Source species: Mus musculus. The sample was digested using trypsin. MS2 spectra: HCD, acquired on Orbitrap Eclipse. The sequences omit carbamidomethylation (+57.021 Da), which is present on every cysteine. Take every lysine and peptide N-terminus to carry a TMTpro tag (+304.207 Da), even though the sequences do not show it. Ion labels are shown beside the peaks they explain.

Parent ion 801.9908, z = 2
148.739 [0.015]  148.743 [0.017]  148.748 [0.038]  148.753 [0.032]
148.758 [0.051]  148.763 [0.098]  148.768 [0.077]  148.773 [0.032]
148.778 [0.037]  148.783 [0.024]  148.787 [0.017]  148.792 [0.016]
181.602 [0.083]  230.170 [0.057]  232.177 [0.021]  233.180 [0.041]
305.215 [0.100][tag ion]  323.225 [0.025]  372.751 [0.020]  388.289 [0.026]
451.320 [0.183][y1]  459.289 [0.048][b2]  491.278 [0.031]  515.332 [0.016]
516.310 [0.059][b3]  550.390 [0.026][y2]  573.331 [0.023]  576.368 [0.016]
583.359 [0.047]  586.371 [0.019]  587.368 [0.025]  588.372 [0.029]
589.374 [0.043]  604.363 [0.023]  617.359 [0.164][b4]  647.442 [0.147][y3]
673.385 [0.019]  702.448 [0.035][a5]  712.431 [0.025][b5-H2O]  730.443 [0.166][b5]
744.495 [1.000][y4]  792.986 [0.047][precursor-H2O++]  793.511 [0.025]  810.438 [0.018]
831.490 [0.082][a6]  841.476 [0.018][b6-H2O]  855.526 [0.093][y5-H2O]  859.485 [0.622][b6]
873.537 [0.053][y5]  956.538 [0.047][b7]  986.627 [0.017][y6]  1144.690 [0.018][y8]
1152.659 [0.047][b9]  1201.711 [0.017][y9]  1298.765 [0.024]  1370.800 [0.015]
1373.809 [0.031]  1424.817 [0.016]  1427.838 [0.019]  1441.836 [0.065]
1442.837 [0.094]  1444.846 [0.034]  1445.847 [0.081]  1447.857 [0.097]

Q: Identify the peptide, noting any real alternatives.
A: PGGTLEPPVK
ID confidence: secure

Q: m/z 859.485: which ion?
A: That peak, m/z 859.485, is b6: the first 6 residues (PGGTLE), charge 1+.